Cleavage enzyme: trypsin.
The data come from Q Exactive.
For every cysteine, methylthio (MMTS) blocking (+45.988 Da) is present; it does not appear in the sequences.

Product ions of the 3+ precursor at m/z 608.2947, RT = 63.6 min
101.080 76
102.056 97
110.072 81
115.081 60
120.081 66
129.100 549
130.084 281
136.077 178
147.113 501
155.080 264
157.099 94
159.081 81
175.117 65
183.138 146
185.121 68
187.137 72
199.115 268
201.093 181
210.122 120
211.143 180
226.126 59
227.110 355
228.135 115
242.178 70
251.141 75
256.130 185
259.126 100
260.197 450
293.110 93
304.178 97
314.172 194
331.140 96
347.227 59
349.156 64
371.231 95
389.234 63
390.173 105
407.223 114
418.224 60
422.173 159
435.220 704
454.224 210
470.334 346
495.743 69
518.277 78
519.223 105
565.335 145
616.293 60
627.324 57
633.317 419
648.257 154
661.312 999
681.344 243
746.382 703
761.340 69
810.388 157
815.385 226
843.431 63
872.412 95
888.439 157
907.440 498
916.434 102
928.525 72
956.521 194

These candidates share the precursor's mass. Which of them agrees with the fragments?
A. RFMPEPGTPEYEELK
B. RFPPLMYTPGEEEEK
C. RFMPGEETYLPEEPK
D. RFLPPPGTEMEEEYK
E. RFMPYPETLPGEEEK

Answer: A
Looking at matched b and y ions, we get 13 for A, 2 for B, 4 for C, 3 for D and 3 for E.

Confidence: very high, 99%
Peak annotations:
* 147.113 = y1
* 260.197 = y2
* 389.234 = y3
* 518.277 = y4
* 681.344 = y5
* 810.388 = y6
* 907.440 = y7
* 454.224 = y7++
* 304.178 = b2
* 435.220 = b3
* 661.312 = b5
* 815.385 = b7
* 916.434 = b8
* 130.084 = y1-NH3
* 371.231 = y3-H2O
* 495.743 = y8-H2O++
* 407.223 = a3
* 633.317 = a5
* 888.439 = a8
* 155.080 = internal PG
* 256.130 = internal PGT
* 761.340 = internal PEYEEL
* 102.056 = Imm-E
* 120.081 = Imm-F
* 136.077 = Imm-Y